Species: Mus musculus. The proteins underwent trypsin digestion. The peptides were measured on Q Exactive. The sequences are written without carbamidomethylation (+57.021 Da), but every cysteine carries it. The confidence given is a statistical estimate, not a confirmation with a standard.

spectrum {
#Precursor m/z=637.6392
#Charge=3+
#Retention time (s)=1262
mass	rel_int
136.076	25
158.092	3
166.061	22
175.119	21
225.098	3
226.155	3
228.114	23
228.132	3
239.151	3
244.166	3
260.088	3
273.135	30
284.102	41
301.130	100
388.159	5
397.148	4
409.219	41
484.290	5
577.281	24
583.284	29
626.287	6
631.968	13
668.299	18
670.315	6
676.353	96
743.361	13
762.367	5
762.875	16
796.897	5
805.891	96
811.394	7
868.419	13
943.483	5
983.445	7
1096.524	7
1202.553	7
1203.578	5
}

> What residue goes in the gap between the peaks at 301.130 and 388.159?
The difference is 87.029, which corresponds to serine (S), residue mass 87.032.

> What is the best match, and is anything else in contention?
YHSGDVRLDTVGSDAYR
ID confidence: near certain, 99%

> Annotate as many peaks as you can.
imm. Y 136.076 | y1-NH3+ 158.092 | y1+ 175.119 | int(HS) 225.098 | int(SGD) 260.088 | a2+ 273.135 | b2+ 301.130 | b3+ 388.159 | int(HSGD) 397.148 | y3+ 409.219 | int(DVRL) 484.290 | y16+++ 583.284 | prec-NH3+++ 631.968 | y6+ 668.299 | y12++ 676.353 | y14++ 762.367 | y15-H2O++ 796.897 | y15++ 805.891 | y8+ 868.419 | y9+ 983.445 | y10+ 1096.524